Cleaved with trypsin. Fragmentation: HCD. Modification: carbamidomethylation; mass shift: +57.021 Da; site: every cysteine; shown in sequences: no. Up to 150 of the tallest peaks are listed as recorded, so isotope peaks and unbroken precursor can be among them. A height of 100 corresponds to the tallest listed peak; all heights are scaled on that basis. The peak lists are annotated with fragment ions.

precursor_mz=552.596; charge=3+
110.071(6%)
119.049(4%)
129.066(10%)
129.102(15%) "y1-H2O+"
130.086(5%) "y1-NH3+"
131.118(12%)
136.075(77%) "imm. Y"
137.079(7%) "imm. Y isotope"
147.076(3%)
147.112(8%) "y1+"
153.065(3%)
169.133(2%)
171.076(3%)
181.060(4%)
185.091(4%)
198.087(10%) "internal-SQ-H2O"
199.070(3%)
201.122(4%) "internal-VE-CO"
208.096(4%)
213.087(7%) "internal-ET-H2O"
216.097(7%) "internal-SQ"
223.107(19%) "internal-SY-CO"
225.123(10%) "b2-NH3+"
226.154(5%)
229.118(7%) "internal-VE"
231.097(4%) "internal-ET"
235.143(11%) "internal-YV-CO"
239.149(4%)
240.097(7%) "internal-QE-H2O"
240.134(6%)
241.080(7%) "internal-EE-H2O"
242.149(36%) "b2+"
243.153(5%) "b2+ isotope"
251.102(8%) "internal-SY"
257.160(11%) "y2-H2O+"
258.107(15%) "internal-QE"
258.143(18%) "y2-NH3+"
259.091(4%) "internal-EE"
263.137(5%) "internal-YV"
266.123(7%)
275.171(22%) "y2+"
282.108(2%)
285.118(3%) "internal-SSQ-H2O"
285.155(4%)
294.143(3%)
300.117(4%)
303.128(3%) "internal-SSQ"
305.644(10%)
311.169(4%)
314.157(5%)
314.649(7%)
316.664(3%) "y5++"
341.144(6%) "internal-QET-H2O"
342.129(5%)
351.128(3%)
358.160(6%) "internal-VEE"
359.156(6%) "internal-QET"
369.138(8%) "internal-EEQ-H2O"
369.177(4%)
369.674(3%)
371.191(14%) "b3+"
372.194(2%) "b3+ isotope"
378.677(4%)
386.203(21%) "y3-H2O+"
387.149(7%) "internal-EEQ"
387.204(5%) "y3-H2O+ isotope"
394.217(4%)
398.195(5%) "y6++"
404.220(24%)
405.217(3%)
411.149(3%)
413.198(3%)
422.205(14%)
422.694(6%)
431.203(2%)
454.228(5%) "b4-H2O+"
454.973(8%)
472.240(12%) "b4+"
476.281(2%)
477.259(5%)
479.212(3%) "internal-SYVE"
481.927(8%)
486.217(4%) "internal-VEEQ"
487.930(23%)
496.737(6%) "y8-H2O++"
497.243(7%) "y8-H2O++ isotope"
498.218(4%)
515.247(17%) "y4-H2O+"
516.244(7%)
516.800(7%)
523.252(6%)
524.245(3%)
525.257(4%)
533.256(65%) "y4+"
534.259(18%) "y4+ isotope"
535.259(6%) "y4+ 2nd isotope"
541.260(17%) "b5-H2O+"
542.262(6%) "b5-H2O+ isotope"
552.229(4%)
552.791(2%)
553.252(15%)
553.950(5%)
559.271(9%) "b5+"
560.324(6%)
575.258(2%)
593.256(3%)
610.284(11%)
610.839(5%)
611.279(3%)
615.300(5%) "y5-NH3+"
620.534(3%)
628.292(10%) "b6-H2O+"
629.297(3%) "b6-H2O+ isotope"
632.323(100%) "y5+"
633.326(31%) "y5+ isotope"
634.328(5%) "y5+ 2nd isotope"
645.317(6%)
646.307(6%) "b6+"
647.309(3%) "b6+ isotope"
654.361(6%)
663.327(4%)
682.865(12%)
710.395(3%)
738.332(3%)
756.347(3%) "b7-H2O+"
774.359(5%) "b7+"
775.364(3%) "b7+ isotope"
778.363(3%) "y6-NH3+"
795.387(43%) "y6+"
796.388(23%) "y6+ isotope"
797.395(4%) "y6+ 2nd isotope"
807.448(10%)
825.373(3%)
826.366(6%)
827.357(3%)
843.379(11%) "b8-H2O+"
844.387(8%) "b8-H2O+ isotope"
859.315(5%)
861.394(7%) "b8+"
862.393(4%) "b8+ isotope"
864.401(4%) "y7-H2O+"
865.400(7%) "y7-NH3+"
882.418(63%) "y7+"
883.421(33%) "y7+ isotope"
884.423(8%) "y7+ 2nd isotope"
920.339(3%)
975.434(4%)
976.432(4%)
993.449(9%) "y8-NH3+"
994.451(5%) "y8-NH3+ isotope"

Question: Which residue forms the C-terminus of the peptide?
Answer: Lysine, K.

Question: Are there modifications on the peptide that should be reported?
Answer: No modification to report.

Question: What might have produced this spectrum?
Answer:
1. LQETSSQSYVEEQK (99%)

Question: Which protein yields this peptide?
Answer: Protein KRI1 homolog (KRI1, Q8N9T8), residues 145 to 158.